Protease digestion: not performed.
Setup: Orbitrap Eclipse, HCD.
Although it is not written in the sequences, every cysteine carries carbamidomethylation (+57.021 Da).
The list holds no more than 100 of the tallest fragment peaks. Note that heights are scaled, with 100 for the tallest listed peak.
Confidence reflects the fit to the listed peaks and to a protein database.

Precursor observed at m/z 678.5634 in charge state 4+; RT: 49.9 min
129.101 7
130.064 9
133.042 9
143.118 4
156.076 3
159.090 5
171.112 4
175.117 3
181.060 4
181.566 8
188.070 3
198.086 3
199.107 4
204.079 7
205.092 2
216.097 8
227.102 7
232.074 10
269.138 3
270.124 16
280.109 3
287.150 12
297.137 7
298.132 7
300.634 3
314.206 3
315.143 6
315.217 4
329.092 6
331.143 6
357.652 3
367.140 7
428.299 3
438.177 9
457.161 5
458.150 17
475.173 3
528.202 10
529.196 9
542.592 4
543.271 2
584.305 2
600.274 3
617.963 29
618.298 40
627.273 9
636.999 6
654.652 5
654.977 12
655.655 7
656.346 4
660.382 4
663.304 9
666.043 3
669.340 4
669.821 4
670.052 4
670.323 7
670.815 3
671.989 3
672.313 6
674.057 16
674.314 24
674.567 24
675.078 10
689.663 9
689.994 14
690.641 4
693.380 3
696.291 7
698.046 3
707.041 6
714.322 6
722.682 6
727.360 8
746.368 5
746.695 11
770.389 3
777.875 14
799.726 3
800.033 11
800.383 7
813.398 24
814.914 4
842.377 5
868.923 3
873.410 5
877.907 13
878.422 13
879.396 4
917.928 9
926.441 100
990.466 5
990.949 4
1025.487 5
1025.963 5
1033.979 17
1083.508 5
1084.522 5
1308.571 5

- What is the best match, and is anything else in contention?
  QWCAVSQPEATKCFQWQRNMR
Confidence: 99%
Close rivals: none in contention

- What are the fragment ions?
  926.441  y_14++
618.298  y_14+++ isotope
617.963  y_14+++
674.314  precursor-NH3++++
813.398  y_12++
674.567  precursor-NH3++++ isotope
458.150  b_3-NH3+
1033.979  y_16++
674.057  precursor-H2O++++
777.875  y_11++
689.994  y_16+++ isotope
877.907  y_13++
287.150  a_2+
232.074  int. CA
528.202  b_4-H2O+
689.663  y_16+++
529.196  b_4-NH3+
917.928  y_14-NH3++
627.273  b_5-H2O+
663.304  y_9++
133.042  immonium C(cam)
727.360  y_10++
216.097  int. SQ
204.079  int. CA-CO
227.102  int. PE
297.137  b_2-H2O+
315.143  b_2+
331.143  int. CAV
722.682  y_17+++
842.377  b_7-H2O+
457.161  b_3-H2O+
990.466  y_15++
746.368  y_18+++
159.090  immonium W
1308.571  y_9-NH3+
1025.487  y_16-NH3++
1083.508  y_17++
873.410  y_6-NH3+
143.118  int. AV-CO
171.112  int. AV
199.107  int. PE-CO
542.592  y_12+++
868.923  y_13-H2O++
175.117  y_1+
475.173  b_3+
198.086  int. SQ-H2O

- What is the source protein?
  Lactotransferrin (LTF, P02788), residues 26 to 46.

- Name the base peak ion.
  Peak m/z 926.441 -> y_14++: the last 14 residues (PEATKCFQWQRNMR), charge 2+.

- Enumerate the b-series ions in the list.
  b2 and b3.